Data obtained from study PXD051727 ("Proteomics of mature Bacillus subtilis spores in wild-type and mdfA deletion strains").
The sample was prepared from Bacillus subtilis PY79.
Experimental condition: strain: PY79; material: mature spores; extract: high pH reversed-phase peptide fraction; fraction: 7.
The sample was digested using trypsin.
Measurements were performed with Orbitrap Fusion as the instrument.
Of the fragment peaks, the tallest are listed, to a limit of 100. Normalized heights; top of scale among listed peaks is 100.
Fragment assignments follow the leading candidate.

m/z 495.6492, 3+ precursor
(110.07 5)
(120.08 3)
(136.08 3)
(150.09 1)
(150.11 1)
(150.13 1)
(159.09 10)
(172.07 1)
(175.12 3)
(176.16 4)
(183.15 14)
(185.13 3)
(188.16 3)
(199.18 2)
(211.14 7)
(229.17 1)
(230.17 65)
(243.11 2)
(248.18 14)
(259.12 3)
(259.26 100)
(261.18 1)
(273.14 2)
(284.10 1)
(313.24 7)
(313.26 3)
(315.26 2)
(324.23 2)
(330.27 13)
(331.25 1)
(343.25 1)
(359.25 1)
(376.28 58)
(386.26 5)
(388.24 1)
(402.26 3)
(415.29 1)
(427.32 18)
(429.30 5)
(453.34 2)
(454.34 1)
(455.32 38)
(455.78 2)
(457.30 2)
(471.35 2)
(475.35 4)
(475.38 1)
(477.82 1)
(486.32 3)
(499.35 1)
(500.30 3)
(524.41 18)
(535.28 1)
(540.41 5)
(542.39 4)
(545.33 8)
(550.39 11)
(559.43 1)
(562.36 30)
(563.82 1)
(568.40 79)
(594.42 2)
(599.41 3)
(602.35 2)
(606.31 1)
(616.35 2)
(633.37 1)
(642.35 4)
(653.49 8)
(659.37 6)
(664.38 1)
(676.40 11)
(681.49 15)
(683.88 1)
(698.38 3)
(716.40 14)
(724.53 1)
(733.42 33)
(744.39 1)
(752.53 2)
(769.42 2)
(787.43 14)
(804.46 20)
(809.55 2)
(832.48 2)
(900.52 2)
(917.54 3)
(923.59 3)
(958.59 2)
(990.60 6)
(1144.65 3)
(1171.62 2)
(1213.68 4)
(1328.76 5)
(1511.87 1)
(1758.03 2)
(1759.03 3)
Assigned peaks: 159.09 = immonium W, 172.07 = int GN, 183.15 = int PI-CO, 185.13 = int IA, 211.14 = int PI, 230.17 = whole tag, 243.11 = int AGN, 324.23 = int PII, 330.27 = a1, 359.25 = y1-NH3, 376.28 = y1, 427.32 = a2, 455.32 = b2, 540.41 = a3, 545.33 = y2-NH3, 550.39 = b3-H2O, 562.36 = y2, 568.40 = b3, 653.49 = a4, 659.37 = y3-NH3, 676.40 = y3, 681.49 = b4, 716.40 = y4-NH3, 724.53 = a5, 733.42 = y4, 752.53 = b5, 787.43 = y5-NH3, 804.46 = y5, 809.55 = b6, 900.52 = y6-NH3, 917.54 = y6, 923.59 = b7
Best hit: K[+229.1629]PIIAGNWK[+229.1629], probability 95%
Modifications: a TMT 6/10/11-plex tag on K1 and a TMT 6/10/11-plex tag on K9
Elemental formula: C65[13C]8H119N15[15N]2O15
Monoisotopic mass: 1483.9281 Da
Explained intensity: 64%
Backbone bonds with an ion: 7 of 8
Source protein: Triosephosphate isomerase (tpiA, P27876)
Position in protein: 3-11
Protein's organism: Bacillus subtilis
Precursor neutral mass: 1483.926 Da